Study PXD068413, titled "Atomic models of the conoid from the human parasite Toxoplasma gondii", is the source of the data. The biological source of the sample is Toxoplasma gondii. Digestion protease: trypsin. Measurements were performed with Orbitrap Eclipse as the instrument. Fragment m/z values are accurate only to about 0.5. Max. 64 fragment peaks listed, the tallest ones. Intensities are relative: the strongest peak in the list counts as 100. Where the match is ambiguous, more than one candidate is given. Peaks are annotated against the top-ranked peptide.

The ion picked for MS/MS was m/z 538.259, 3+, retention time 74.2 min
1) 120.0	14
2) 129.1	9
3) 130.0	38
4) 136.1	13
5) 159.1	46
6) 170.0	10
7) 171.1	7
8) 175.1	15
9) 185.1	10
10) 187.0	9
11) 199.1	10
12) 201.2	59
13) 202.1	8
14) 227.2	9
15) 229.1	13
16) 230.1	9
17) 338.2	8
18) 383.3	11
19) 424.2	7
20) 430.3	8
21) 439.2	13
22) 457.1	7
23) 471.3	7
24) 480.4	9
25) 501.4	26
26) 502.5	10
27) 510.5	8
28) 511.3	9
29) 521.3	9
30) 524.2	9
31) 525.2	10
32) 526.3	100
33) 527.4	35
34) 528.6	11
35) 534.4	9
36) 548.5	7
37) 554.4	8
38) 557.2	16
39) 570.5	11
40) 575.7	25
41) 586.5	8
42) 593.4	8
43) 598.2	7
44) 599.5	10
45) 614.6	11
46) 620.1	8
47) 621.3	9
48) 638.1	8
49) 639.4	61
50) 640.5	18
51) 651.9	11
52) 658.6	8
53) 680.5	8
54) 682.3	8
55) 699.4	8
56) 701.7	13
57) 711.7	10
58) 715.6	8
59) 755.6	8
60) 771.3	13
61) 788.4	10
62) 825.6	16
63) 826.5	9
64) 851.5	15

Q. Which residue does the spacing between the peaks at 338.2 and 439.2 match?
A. Measured gap 101.0 versus residue mass 101.0: a match to threonine (T).

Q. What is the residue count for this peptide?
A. Number of residues: 14.

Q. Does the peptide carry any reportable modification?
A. None.

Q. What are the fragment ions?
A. 136.1 (Imm-Y); 159.1 (Imm-W); 175.1 (y1); 201.2 (a2); 229.1 (b2); 338.2 (y2); 439.2 (y3); 501.4 (b5); 502.5 (b5+i); 526.3 (y4); 527.4 (y4+i); 598.2 (y10-H2O^2); 621.3 (y5-H2O); 639.4 (y5); 640.5 (y5+i); 699.4 (b7-H2O); 788.4 (b8)

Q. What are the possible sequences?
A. DLGNTTDAWISTYR, 0.99